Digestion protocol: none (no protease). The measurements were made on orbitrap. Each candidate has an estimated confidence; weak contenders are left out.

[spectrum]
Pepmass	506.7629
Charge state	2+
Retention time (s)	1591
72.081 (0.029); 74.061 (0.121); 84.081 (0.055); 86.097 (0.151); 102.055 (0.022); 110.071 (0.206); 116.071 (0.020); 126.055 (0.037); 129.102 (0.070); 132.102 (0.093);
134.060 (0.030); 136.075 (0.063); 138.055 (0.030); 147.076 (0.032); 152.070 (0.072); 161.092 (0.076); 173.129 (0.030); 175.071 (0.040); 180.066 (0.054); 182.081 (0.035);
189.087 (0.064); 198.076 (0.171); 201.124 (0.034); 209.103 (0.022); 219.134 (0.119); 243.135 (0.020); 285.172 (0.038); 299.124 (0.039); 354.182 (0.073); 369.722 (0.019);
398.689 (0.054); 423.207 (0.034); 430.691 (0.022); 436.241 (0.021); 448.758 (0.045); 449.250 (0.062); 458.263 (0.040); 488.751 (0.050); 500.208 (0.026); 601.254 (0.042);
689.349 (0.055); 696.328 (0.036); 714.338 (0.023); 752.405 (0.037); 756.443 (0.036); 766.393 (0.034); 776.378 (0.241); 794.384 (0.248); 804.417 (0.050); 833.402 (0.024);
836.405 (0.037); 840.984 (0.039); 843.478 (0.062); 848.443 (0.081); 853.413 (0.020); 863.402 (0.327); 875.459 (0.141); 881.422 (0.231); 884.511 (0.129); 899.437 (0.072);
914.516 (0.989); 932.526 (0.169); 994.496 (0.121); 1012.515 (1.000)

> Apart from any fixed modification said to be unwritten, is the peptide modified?
Nope.

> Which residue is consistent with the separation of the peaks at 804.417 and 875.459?
The observed gap, 71.042, agrees with the residue mass of alanine (A), 71.037.

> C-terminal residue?
Leucine or isoleucine, L/I.

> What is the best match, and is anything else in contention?
HARAPSSSSL
Reliability: very high

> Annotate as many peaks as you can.
Imm-L/I: 86.097
Imm-H: 110.071
y1: 132.102
y2-H2O: 201.124
b2: 209.103
y2: 219.134
b7++: 354.182
b4: 436.241
b7-H2O: 689.349
a8: 766.393
b8-H2O: 776.378
b8: 794.384
y8: 804.417
b9-H2O: 863.402
y9: 875.459
b9: 881.422
prec: 1012.515

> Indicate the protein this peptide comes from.
DnaJ homolog subfamily C member 21 (DNAJC21, Q5F1R6), residues 506 to 515.